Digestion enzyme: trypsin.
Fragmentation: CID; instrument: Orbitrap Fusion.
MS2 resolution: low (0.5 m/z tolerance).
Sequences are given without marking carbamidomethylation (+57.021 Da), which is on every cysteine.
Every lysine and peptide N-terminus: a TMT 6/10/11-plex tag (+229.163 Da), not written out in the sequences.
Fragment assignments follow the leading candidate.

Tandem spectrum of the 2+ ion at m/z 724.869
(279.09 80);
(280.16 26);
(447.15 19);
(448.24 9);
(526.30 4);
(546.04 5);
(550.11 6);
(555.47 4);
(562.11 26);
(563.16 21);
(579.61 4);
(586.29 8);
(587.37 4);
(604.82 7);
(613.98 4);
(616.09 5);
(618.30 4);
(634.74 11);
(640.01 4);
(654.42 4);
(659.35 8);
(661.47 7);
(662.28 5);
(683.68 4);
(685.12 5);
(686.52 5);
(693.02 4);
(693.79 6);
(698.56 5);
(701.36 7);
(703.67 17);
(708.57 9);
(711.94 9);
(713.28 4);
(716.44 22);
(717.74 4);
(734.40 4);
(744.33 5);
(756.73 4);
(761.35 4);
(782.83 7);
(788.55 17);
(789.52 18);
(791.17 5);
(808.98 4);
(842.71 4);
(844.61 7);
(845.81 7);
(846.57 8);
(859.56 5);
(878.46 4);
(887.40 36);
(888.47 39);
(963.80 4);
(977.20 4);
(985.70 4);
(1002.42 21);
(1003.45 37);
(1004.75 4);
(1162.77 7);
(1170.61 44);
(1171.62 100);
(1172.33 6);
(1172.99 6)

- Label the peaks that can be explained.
  279.09: y(2) +PY; 562.11: y(5) +DPA; 659.35: b(4); 788.55: b(5) +E; 887.40: b(6) +V; 1170.61: b(9) +DPA; 447.15: y(4) or b(2); 1002.42: y(9) or b(7)

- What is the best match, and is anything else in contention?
  GCIVEVDPAPY
Confidence: 0.99

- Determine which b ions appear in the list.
  b4, b5, b6 and b9.